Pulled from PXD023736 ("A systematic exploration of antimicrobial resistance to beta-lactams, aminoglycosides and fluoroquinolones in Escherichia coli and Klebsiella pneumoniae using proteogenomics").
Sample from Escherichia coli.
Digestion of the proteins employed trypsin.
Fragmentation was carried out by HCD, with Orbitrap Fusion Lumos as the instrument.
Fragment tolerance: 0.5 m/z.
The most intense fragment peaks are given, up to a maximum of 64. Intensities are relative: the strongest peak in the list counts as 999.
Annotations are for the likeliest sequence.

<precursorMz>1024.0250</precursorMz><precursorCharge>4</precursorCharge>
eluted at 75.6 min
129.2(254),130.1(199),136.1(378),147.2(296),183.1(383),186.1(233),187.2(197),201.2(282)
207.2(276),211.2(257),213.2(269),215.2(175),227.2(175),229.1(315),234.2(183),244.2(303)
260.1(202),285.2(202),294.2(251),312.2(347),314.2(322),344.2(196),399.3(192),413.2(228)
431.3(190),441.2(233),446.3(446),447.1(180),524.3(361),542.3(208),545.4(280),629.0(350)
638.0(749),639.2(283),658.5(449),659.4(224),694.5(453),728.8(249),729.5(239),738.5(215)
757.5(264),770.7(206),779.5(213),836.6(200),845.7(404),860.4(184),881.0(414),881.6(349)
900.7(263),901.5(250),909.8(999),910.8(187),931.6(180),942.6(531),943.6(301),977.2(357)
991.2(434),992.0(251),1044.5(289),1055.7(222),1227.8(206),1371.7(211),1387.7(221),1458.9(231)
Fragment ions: none
Likeliest peptide: unknown